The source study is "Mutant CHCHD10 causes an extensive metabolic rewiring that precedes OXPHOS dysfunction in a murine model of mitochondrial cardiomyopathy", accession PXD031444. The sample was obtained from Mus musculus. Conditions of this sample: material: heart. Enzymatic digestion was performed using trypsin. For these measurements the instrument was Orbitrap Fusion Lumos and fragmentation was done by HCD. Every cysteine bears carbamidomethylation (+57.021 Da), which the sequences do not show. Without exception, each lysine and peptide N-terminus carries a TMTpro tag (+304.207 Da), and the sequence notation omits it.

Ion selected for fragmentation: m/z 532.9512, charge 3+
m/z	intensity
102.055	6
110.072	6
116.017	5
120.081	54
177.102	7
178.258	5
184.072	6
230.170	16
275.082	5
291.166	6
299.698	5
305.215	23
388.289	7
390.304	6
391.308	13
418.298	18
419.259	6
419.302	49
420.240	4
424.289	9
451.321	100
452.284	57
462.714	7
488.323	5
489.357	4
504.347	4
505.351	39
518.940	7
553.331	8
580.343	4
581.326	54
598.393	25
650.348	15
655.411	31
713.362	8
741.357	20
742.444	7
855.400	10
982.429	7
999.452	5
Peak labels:
451.32	y(1)+
598.39	y(2)+
299.70	y(2)++
655.41	y(3)+
742.44	y(4)+
452.28	b(1)+
581.33	b(2)+
741.36	b(3)+
855.40	b(4)+
999.45	b(6)+
982.43	b(6)-NH3+
424.29	a(1)+
553.33	a(2)+
713.36	a(3)+
275.08	CN internal
102.06	immonium E
120.08	immonium F
305.22	tag ion
Interpretation: FECNSGFK, probability 99%
PTMs: only the fixed ones | Calculated monoisotopic mass: 1595.8263 Da | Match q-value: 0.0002 | From protein: Complement factor H (Cfh, P06909) | Residues: 176-183 | Neutral mass: 1595.832 Da